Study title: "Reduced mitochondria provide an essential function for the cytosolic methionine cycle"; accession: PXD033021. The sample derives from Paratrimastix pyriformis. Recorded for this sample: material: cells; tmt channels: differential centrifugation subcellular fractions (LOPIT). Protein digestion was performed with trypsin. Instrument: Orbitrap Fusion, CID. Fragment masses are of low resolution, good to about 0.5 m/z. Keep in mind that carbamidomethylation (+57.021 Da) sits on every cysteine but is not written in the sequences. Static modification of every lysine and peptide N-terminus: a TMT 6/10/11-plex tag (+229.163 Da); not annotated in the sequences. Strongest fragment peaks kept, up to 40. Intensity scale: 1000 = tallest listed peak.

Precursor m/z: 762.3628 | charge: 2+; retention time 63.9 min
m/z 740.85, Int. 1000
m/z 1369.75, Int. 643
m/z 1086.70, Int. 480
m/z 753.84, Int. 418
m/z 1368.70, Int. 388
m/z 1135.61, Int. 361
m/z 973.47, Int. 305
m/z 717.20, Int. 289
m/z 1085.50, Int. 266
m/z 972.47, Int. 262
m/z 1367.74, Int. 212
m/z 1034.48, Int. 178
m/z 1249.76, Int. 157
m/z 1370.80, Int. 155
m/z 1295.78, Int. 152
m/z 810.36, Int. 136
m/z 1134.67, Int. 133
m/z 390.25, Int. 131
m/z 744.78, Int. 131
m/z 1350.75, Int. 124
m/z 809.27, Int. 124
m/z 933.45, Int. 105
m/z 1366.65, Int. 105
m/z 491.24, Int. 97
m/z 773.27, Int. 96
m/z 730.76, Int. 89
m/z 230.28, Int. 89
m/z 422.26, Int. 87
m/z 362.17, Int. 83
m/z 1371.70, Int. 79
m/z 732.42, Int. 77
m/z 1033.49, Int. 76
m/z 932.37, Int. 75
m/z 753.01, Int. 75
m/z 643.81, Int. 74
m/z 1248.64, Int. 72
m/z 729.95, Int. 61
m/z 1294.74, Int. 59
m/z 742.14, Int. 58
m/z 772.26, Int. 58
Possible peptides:
- CTTCGYIYTR: high, 99%
Modifications: only the fixed ones
Chemical formula: C62[13C]4H103N16[15N]O20S2
Monoisotopic mass: 1522.7111 Da
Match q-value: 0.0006
Protein: Methionyl-tRNA synthetase (PAPYR_8011, A0ABQ8UIQ8)
Position in protein: 52-61
Protein's organism: Paratrimastix pyriformis
Residues the ladder does not order: C4-G5, T9-R10
Annotated peaks:
m/z 740.85, Int. 1000 <?>
m/z 1369.75, Int. 643 <?>
m/z 1086.70, Int. 480 <?>
m/z 753.84, Int. 418 <p-H2O^2>
m/z 1368.70, Int. 388 <?>
m/z 1135.61, Int. 361 <?>
m/z 973.47, Int. 305 <?>
m/z 717.20, Int. 289 <?>
m/z 1085.50, Int. 266 <b_7>
m/z 972.47, Int. 262 <b_6>
m/z 1367.74, Int. 212 <?>
m/z 1034.48, Int. 178 <?>
m/z 1249.76, Int. 157 <?>
m/z 1370.80, Int. 155 <?>
m/z 1295.78, Int. 152 <?>
m/z 810.36, Int. 136 <?>
m/z 1134.67, Int. 133 <y_9>
m/z 390.25, Int. 131 <b_1>
m/z 744.78, Int. 131 <?>
m/z 1350.75, Int. 124 <?>
m/z 809.27, Int. 124 <b_5>
m/z 933.45, Int. 105 <?>
m/z 1366.65, Int. 105 <?>
m/z 491.24, Int. 97 <b_2>
m/z 773.27, Int. 96 <?>
m/z 730.76, Int. 89 <?>
m/z 230.28, Int. 89 <?>
m/z 422.26, Int. 87 <y_3-NH3>
m/z 362.17, Int. 83 <a_1>
m/z 1371.70, Int. 79 <?>
m/z 732.42, Int. 77 <?>
m/z 1033.49, Int. 76 <y_8>
m/z 932.37, Int. 75 <y_7>
m/z 753.01, Int. 75 <?>
m/z 643.81, Int. 74 <?>
m/z 1248.64, Int. 72 <b_8>
m/z 729.95, Int. 61 <?>
m/z 1294.74, Int. 59 <?>
m/z 742.14, Int. 58 <?>
m/z 772.26, Int. 58 <?>